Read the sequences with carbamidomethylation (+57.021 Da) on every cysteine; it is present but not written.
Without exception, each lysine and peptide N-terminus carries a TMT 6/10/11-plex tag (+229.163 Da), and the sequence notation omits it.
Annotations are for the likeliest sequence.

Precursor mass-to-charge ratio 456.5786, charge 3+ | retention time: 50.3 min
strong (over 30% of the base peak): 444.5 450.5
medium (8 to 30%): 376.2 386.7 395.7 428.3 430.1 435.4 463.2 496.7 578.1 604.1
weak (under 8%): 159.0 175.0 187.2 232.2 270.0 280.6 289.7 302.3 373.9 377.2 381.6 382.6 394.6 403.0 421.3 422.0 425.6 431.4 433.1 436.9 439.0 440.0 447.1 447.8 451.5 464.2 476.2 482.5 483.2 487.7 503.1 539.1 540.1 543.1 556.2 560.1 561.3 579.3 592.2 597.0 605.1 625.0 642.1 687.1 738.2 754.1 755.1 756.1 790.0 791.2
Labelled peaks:
* 376.2 = y1 +K
* 463.2 = y2 +S
* 578.1 = y3 +D
* 382.6 = y4²⁺ +W
* 503.1 = b3 +SGE
* 604.1 = b4 +T
* 395.7 = b5²⁺ +W
* 496.7 = b7²⁺ +DS
* 560.1 = y3-H2O
* 386.7 = b5-H2O²⁺
* 444.5 = b6-H2O²⁺
* 450.5 = parent-H2O³⁺
* 159.0 = immonium W
* 377.2 = y1+i
* 464.2 = y2+i
* 561.3 = y3-H2O+i
* 605.1 = b4+i
Assignment: SGETWDSK
P(correct): 0.99
Mods: only the fixed ones | Chemical formula: C54[13C]8H96N12[15N]2O20 | Calculated monoisotopic mass: 1366.7134 Da | Mass error: +0.4 ppm | Explained intensity: 66% | Cleavages seen: 5 of 7 | Source protein: Dipeptidyl peptidase 3 (Dpp3, Q99KK7) | Residues: 491-498 | Neutral mass: 1366.714 Da

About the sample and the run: The origin of the sample is Mus musculus. Enzyme used for proteolysis: trypsin. Tandem mass spectra were obtained by CID. Fragments were measured at unit resolution, so match them within 0.5 m/z.